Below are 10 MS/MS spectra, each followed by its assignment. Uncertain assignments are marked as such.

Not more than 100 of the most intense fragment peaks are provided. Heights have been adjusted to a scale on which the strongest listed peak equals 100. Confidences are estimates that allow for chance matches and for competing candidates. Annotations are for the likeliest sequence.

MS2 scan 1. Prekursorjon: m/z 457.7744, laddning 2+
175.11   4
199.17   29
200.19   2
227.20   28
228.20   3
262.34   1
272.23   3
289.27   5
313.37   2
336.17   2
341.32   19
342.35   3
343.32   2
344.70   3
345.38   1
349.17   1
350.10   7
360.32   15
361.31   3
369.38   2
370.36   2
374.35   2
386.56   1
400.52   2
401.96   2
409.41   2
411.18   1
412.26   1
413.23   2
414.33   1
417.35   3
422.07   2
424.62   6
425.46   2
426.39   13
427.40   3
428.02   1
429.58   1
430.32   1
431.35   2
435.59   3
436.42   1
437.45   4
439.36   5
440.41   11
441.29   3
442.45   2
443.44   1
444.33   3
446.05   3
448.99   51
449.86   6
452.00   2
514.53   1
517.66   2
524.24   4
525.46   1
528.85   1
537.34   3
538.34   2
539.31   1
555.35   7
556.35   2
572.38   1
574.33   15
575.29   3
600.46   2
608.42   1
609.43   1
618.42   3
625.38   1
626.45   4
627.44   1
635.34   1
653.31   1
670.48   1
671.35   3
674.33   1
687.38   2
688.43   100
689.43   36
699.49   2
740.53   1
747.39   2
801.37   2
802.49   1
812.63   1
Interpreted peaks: 175.11: y1 +R; 289.27: y2 +N; 360.32: y3 +A; 574.33: y5 +LT; 688.43: y6 +N; 801.37: y7 +I; 227.20: b2 +II; 341.32: b3 +N; 555.35: b5 +LT; 626.45: b6 +A; 272.23: y2-NH3; 444.33: y4-NH3; 671.35: y6-NH3; 437.45: b4-NH3; 537.34: b5-H2O; 199.17: a2; 426.39: a4; 448.99: precursor-H2O^2+; 361.31: y3 13C; 575.29: y5 13C; 627.44: b6 13C; 689.43: y6 13C; 802.49: y7 13C
Likeliest peptide: IINLTANR
Certainty: 85%
Bond coverage: 6 of 7; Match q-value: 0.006

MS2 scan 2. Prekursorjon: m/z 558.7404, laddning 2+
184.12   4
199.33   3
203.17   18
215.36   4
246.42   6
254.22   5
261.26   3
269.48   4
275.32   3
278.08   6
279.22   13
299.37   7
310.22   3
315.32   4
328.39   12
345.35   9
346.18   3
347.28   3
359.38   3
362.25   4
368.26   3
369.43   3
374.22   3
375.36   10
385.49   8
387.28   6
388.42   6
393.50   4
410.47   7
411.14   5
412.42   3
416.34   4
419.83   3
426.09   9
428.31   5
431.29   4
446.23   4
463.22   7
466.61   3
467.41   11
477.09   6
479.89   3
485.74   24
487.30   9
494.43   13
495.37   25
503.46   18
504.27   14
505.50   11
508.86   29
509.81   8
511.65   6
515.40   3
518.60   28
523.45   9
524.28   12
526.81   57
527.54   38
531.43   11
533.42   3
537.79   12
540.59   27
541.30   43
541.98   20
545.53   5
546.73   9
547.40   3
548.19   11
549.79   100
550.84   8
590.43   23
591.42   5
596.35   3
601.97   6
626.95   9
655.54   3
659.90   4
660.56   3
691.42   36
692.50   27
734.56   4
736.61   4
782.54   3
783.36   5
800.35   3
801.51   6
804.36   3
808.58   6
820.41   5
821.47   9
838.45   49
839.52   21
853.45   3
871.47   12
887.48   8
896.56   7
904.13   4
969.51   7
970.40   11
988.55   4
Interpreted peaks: none made
Likeliest peptide: unidentified

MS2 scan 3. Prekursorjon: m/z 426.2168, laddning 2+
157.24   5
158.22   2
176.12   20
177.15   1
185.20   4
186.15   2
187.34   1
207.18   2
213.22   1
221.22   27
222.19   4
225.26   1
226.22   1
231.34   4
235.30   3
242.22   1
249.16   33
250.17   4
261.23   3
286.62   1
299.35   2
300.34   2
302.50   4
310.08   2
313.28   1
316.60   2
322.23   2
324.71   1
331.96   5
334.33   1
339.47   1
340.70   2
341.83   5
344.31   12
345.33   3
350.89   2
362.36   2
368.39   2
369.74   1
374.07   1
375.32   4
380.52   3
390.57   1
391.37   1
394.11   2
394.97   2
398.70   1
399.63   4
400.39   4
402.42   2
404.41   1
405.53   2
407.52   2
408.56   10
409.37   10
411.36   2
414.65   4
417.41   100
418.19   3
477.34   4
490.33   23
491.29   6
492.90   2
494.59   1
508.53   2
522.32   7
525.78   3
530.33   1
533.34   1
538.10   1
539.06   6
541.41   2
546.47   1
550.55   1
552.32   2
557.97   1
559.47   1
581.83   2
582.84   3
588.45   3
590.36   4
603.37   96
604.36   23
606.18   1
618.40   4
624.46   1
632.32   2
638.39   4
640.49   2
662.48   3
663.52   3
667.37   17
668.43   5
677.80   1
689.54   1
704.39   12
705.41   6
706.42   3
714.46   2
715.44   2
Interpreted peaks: 261.23: y2 +NK; 375.32: y3 +N; 490.33: y4 +D; 603.37: y5 +I; 704.39: y6 +T; 249.16: b2 +FT; 477.34: b4 +ID; 705.41: b6 +NN; 344.31: b3-H2O; 221.22: a2; 417.41: precursor-H2O^2+; 491.29: y4 13C; 604.36: y5 13C; 706.42: b6 13C
Likeliest peptide: FTIDNNK
Certainty: 80%

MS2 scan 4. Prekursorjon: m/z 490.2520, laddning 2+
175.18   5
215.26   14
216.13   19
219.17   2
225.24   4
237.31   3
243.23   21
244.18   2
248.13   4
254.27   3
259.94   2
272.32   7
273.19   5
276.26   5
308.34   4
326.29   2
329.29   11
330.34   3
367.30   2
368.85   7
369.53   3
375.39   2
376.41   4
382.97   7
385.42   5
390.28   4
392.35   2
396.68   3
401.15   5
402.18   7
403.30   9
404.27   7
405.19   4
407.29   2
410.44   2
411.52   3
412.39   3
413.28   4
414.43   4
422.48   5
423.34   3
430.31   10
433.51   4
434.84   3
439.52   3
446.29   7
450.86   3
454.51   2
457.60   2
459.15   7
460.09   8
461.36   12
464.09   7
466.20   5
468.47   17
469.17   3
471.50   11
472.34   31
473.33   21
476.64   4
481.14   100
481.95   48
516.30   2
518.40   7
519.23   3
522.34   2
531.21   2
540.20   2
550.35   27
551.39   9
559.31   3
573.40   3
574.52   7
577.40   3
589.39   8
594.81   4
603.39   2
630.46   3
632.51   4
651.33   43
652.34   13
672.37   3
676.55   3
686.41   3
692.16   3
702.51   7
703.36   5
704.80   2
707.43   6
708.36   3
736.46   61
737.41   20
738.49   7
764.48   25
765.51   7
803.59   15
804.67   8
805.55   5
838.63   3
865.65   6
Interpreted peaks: 175.18: y1 +R; 403.30: y3 +NN; 550.35: y4 +F; 651.33: y5 +T; 764.48: y6 +L; 216.13: b2 +TN; 329.29: b3 +L; 430.31: b4 +T; 577.40: b5 +F; 413.28: b4-NH3; 559.31: b5-H2O; 481.14: precursor-H2O^2+; 551.39: y4 13C; 652.34: y5 13C; 765.51: y6 13C
Likeliest peptide: TNLTFNNR
Certainty: 75%

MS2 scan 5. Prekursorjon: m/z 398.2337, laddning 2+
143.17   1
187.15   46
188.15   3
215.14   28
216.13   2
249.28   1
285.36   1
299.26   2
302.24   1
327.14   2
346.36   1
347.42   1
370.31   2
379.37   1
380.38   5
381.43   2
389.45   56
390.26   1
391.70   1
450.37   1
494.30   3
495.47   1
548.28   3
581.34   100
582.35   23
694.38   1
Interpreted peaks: 494.30: y4; 581.34: y5 +S; 215.14: b2 +TL; 187.15: a2; 389.45: precursor-H2O^2+; 582.35: y5 13C
Likeliest peptide: TLSFSIK
Certainty: 70%

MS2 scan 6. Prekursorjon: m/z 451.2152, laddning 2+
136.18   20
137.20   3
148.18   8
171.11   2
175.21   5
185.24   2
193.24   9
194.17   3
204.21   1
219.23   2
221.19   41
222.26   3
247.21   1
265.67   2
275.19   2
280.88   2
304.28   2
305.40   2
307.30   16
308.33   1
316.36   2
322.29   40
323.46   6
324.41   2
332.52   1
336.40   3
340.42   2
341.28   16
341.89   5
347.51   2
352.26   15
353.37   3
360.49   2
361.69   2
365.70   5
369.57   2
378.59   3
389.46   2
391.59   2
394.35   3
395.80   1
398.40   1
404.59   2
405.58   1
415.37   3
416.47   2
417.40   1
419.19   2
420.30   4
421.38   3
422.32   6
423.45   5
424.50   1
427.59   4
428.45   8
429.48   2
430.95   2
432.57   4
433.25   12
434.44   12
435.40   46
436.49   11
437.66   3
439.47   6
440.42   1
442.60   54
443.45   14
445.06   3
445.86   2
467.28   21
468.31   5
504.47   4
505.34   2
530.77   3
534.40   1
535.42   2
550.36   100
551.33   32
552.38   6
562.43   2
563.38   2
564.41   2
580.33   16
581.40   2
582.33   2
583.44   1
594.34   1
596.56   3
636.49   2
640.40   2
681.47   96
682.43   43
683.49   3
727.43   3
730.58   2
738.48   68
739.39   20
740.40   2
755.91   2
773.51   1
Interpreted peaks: none made
Likeliest peptide: no confident match

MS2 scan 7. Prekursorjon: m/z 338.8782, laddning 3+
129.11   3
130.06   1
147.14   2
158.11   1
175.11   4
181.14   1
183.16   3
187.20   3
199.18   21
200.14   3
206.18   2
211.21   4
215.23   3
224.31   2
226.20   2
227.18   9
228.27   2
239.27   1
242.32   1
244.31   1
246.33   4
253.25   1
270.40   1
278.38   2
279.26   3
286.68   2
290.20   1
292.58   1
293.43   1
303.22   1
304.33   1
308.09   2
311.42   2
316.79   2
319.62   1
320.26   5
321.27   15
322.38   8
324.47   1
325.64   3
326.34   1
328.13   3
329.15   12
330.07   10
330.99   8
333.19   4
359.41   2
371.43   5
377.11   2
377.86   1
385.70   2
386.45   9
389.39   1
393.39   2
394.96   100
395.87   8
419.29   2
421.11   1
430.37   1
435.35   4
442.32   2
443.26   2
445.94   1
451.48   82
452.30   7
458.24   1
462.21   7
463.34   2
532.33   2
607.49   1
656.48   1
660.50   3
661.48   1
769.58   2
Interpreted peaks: none made
Likeliest peptide: no peptide assigned

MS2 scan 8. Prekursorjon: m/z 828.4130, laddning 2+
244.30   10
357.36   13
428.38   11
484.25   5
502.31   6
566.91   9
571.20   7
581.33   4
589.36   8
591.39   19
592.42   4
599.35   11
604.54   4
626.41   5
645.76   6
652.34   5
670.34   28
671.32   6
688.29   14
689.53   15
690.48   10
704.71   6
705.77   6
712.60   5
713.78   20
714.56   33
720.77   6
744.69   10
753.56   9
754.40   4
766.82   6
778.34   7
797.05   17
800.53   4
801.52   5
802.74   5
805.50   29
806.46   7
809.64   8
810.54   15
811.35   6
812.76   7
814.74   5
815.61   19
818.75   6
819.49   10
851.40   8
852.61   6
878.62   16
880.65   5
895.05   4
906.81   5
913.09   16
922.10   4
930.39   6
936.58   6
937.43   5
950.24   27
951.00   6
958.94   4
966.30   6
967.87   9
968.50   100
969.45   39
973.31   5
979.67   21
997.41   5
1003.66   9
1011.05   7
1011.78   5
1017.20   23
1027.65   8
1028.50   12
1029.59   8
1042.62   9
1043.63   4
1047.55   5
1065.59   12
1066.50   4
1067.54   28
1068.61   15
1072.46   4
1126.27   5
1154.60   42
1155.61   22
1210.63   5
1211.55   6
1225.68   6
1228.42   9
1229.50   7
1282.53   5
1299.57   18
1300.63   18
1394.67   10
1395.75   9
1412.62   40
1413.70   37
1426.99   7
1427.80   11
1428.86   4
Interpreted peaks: none made
Likeliest peptide: no confident match

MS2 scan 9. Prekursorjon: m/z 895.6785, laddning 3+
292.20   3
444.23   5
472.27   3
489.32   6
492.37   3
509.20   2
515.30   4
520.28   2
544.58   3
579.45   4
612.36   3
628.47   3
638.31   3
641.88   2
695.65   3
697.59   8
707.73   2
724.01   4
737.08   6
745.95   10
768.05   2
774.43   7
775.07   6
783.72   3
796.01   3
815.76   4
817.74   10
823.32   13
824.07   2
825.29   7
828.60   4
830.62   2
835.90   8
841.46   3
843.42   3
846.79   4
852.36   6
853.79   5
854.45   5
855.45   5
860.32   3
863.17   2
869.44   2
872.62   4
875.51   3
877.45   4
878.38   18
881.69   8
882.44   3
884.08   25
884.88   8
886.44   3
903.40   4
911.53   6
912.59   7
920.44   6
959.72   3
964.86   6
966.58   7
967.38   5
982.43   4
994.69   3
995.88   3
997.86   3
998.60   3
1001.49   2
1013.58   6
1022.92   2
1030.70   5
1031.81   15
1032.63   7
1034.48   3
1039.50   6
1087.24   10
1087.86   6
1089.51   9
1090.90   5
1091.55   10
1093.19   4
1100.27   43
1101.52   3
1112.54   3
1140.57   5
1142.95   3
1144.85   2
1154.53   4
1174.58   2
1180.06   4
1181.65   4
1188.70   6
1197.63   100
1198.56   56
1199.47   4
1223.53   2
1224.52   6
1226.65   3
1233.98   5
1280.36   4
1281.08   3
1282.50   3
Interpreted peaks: none made
Likeliest peptide: no confident match

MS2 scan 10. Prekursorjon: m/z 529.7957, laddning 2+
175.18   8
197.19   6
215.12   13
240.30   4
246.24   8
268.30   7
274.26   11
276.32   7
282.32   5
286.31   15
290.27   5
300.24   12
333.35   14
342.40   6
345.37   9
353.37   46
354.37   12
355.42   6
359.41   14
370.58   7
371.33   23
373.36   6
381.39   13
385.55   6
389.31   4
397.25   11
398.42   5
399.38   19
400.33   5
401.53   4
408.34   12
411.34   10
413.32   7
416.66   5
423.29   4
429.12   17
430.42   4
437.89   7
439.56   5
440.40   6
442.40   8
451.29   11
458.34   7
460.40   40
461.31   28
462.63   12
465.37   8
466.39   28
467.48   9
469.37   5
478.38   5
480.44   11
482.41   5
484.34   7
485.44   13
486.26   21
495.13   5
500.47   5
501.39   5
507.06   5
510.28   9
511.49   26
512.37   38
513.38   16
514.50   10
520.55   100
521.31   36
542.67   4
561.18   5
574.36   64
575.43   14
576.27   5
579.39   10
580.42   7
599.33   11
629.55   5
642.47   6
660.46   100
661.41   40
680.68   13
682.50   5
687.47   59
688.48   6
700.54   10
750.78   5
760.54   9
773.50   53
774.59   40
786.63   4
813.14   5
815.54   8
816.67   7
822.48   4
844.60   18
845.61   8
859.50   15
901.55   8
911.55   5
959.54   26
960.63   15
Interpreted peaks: none made
Likeliest peptide: no confident match

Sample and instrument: The study covers Bathymodiolus thermophilus and Bathymodiolus azoricus. The sample: material: gill tissue. Protease used: trypsin. Fragment tolerance: 0.5 m/z.